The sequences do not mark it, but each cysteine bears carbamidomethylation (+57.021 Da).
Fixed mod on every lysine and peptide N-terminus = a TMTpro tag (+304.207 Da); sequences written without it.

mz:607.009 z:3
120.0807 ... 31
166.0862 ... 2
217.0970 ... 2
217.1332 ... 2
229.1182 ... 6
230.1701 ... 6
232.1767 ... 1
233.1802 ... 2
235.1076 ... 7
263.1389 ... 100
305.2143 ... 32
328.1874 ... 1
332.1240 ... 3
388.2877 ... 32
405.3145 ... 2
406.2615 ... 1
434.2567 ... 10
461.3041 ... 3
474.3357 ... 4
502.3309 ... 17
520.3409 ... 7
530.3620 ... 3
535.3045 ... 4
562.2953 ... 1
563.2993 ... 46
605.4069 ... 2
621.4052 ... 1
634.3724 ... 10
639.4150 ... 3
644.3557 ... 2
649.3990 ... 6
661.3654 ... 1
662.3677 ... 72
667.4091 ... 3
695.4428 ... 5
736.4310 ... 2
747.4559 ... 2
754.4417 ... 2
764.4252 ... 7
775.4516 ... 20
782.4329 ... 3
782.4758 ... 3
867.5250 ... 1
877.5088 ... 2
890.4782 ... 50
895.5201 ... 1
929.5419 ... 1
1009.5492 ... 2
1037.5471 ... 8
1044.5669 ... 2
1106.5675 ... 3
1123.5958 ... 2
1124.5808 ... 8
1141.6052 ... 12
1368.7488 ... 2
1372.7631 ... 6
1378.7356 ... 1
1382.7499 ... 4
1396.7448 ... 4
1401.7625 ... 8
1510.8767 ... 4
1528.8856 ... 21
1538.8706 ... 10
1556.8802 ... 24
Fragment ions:
  120.0807 imm. F
  166.0862 y1
  217.0970 internal FS-H2O
  229.1182 internal EV
  235.1076 internal FS
  263.1389 y2
  305.2143 tag ion
  328.1874 internal VID
  406.2615 a1
  434.2567 b1
  502.3309 internal SK-H2O
  520.3409 internal SK
  530.3620 internal KP
  535.3045 a2
  563.2993 b2
  634.3724 a3
  644.3557 b3-H2O
  649.3990 internal FSK-H2O
  662.3677 b3
  667.4091 internal FSK
  695.4428 y3
  747.4559 a4
  775.4516 b4
  782.4329 internal DFSK
  782.4758 y4
  890.4782 b5
  929.5419 y5
  1009.5492 a6
  1037.5471 b6
  1044.5669 y6
  1106.5675 b7-H2O
  1124.5808 b7
  1368.7488 y9-NH3
  1528.8856 a8
  1538.8706 b8-H2O
  1556.8802 b8
Peptide: EEVIDFSKPF (confidence 99%)
Mods: only the fixed ones | Elemental formula: C73[13C]14H133N13[15N]4O24 | Calculated mass: 1818.0060 Da | Matched intensity: 81% | Backbone bonds with an ion: 9 of 9 | Observed mass: 1818.005 Da | Order not fixed by the main ion series: none

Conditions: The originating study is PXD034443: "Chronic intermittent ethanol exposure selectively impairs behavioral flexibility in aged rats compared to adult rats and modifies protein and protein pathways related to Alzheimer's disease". Organism of origin: Rattus norvegicus. Sample conditions: material: hippocampus; time: young adult (8 weeks old at start); tmt mix: ethanol gavage and water gavage rats; fraction: 24. The enzyme used for digestion was trypsin. Mass spectrometer used: Q Exactive HF.